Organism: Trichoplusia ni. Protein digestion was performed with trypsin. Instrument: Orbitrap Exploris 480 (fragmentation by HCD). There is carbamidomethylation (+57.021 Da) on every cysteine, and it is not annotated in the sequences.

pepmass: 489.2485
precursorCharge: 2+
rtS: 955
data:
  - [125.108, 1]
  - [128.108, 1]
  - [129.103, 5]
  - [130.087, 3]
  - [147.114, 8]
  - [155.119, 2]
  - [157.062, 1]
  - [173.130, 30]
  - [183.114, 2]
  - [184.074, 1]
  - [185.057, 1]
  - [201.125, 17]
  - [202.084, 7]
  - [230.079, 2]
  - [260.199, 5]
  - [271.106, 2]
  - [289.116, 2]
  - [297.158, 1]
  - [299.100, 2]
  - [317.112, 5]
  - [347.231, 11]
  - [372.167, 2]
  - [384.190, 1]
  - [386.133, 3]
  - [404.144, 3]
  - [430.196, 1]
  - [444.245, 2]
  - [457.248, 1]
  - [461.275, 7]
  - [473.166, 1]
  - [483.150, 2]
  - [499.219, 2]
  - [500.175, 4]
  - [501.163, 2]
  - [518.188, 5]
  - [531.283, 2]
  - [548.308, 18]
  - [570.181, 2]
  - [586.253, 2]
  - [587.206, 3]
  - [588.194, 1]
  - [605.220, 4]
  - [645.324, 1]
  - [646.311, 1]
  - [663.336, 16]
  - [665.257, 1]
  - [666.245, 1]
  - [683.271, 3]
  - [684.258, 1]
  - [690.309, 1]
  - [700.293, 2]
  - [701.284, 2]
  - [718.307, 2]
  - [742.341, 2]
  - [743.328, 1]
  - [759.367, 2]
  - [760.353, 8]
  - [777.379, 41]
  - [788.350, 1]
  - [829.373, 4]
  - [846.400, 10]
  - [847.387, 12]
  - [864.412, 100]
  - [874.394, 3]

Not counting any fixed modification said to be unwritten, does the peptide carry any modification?
No reportable modification.

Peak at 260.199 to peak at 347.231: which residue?
The spacing comes out at 87.032. That corresponds to serine (S), residue mass 87.032.

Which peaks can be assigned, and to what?
147.114 y1, 260.199 y2, 347.231 y3, 461.275 y4, 548.308 y5, 663.336 y6, 777.379 y7, 864.412 y8, 201.125 b2, 430.196 b4, 718.307 b7, 129.103 y1-H2O, 130.087 y1-NH3, 444.245 y4-NH3, 531.283 y5-NH3, 645.324 y6-H2O, 646.311 y6-NH3, 759.367 y7-H2O, 760.353 y7-NH3, 846.400 y8-H2O, 847.387 y8-NH3, 183.114 b2-H2O, 297.158 b3-H2O, 499.219 b5-H2O, 700.293 b7-H2O, 701.284 b7-NH3, 173.130 a2, 690.309 a7, 184.074 int SN-H2O, 202.084 int SN, 230.079 int ND, 271.106 int SNS-H2O, 289.116 int SNS, 299.100 int SND-H2O, 317.112 int SND, 404.144 int SNDS

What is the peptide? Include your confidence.
ISNDSNSLK (0.99)

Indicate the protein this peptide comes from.
Kinesin-like protein KIF20B isoform X1 (LOC113499871, A0A7E5W7P1), residues 786 to 794.

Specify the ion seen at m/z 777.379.
At m/z 777.379: y7, corresponding to the last 7 residues (NDSNSLK), charge 1+.

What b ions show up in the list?
b2, b4 and b7.